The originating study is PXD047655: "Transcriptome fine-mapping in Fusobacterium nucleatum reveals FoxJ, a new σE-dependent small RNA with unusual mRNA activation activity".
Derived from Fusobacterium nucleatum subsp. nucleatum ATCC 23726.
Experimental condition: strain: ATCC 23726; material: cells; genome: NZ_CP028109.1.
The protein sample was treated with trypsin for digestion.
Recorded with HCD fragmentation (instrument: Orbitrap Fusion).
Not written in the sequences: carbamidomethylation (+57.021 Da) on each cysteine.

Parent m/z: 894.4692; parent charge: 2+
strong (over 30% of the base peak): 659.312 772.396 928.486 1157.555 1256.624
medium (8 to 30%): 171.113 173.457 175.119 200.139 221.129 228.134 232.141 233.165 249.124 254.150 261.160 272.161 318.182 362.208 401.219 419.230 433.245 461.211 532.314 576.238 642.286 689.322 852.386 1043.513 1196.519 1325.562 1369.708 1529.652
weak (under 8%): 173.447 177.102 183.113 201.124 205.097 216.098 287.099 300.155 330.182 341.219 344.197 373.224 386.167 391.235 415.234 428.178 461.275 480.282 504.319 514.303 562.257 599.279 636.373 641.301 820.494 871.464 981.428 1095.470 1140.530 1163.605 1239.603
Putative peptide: AVTFLVNDGVIPSNEGR
How sure: high
Alternatives: none
Modified residues: none | Calculated monoisotopic mass: 1786.9214 Da | Bonds covered: 13 of 16 | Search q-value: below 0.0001 | Species: Fusobacterium nucleatum | Order not shown by the fragments: A1-V2, S13-E15
Fragment assignments: 171.113 is b2, 175.119 is y1, 183.113 is internal VT-H2O, 201.124 is internal VT, 221.129 is internal TF-CO, 232.141 is y2, 233.165 is internal FL-CO, 249.124 is internal TF, 254.150 is b3-H2O, 261.160 is internal FL, 272.161 is b3, 287.099 is internal NDG, 344.197 is internal TFL-H2O, 362.208 is internal TFL, 386.167 is internal VNDG, 391.235 is a4, 401.219 is b4-H2O, 419.230 is b4, 428.178 is internal PSNE, 461.275 is internal VTFL, 504.319 is a5, 514.303 is b5-H2O, 532.314 is b5, 562.257 is y5, 641.301 is y6-H2O, 642.286 is y6-NH3, 659.312 is y6, 772.396 is y7, 871.464 is y8, 928.486 is y9, 1043.513 is y10, 1140.530 is y11-NH3, 1157.555 is y11, 1239.603 is y12-NH3, 1256.624 is y12, 1369.708 is y13